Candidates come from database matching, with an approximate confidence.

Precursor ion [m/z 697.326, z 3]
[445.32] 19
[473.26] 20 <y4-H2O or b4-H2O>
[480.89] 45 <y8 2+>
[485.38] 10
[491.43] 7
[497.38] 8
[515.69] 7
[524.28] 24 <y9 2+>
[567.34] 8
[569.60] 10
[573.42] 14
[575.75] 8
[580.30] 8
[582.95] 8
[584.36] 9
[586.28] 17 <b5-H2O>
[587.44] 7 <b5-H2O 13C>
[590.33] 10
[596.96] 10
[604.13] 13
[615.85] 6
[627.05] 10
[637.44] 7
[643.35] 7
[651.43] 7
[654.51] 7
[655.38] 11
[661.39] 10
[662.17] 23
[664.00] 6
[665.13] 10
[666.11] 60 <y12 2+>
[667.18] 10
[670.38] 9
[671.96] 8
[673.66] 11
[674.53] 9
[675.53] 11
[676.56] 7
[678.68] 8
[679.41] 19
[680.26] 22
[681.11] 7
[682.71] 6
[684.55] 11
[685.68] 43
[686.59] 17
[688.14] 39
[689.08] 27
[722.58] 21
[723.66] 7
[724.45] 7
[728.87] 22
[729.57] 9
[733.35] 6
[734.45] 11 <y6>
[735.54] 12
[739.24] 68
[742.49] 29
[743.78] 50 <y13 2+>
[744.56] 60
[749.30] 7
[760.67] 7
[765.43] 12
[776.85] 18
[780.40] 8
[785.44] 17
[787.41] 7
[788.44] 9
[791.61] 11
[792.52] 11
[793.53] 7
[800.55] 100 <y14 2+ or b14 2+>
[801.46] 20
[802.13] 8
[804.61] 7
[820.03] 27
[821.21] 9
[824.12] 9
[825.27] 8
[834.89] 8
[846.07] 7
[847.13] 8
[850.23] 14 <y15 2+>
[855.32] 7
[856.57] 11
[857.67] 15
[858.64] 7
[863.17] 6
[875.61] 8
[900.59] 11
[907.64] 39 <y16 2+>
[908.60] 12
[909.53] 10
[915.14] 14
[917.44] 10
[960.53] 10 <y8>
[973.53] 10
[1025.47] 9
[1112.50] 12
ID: EFDVIRPGESPENEESQK
ID confidence: 0.99
Modifications: none | Theoretical neutral mass: 2088.9600 Da | Share of listed intensity explained: 26% | Precursor neutral mass: 2088.956 Da | Order not shown by the fragments: E1-F2, V4-I5, P7-E9, P11-E12, N13-K18

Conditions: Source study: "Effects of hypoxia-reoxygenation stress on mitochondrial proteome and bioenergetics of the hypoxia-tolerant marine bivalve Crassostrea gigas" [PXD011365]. organism=Magallana gigas. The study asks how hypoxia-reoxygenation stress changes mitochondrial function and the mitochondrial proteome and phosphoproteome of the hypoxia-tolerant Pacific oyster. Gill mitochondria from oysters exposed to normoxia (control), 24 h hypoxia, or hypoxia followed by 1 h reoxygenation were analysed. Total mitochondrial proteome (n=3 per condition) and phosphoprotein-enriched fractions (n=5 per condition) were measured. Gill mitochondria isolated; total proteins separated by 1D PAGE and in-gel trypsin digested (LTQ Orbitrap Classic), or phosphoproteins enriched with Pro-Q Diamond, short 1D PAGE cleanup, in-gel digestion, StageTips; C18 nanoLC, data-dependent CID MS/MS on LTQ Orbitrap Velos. Digestion protease: trypsin. MS2 resolution: low (0.5 m/z tolerance).